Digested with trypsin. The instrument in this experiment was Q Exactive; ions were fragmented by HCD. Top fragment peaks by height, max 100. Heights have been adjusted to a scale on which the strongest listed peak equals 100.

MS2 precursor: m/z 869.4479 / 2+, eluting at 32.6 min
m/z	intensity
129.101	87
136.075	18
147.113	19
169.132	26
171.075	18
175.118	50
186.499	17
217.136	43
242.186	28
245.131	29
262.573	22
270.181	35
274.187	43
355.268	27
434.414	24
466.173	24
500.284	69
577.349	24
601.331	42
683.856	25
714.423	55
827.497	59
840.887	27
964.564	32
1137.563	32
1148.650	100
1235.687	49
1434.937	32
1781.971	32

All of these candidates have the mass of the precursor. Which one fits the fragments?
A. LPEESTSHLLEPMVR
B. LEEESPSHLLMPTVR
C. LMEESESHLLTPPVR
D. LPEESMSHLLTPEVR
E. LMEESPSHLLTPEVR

E, LMEESPSHLLTPEVR.

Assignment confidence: 0.99
Annotated peaks: y1 175.118, a2 217.136, b2 245.131, y2 274.187, y4 500.284, y5 601.331, y6 714.423, y7 827.497, y8 964.564, b10 1137.563, y10 1148.650, y11 1235.687